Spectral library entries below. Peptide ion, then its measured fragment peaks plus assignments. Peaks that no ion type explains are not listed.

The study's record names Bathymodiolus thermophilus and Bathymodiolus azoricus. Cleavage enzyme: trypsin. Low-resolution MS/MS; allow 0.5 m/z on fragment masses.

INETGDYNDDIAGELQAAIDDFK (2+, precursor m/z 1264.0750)
"524.4","25" = y4
"637.3","47" = y5
"708.5","46" = y6
"1020.7","28" = y9
"1132.6","29" = y10-17
"1137.4","49" = b10
"1206.7","74" = y11
"1207.5","79" = y22^2+
"1277.6","100" = y12
"1278.7","28" = y12 M+1
"1390.7","41" = y13
"1391.6","32" = y13 M+1
"1505.8","37" = y14
"1620.9","28" = y15
"1734.8","55" = y16
"1735.9","25" = y16 M+1
Chance of being right: 99%